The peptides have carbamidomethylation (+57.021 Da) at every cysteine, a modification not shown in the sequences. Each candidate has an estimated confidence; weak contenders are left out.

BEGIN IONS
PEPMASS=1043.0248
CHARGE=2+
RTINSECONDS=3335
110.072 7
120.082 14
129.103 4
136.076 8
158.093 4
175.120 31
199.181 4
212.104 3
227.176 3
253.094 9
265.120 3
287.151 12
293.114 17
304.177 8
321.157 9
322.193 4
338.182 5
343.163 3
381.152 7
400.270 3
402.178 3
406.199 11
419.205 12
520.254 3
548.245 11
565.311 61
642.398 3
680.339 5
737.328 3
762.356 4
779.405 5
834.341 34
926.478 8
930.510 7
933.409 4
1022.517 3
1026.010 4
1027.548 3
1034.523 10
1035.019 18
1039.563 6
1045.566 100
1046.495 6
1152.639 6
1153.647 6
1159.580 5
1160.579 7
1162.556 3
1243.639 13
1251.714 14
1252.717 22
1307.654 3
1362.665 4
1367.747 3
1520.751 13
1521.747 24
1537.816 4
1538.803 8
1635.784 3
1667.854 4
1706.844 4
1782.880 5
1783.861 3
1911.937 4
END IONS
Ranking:
- FRDEGNDVLLFVDNIYR (near certain)
Theoretical neutral mass: 2084.0327 Da | Mass error: +1.1 ppm | Bond coverage: 12 of 16 | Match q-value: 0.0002 | Measured neutral mass: 2084.035 Da | Residues the ladder does not order: F1-R2, G5-D7, N14-I15
Ions assigned:
- y4+, 565.311
- b7+, 834.341
- y1+, 175.120
- p-NH3++ isotope, 1035.019
- y10+, 1251.714
- Imm-F, 120.082
- b13+, 1520.751
- b2-NH3+, 287.151
- b3+, 419.205
- b4+, 548.245
- p-NH3++, 1034.523
- y2-NH3+, 321.157
- Imm-Y, 136.076
- b2+, 304.177
- y7+, 926.478
- b10+ isotope, 1160.579
- y9+ isotope, 1153.647
- y9+, 1152.639
- y8+, 1039.563
- b9+, 1046.495
- y6+, 779.405
- b10+, 1159.580
- y2+, 338.182
- y5+, 680.339
- y13+, 1537.816
- y1-NH3+, 158.093
- b8+, 933.409
- internal LL-CO, 199.181
- a4+, 520.254
- internal DNI, 343.163
- internal LL, 227.176
- b3-NH3+, 402.178

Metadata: Enzyme used for proteolysis: trypsin. Mass spectrometer Q Exactive HF-X, fragmentation HCD.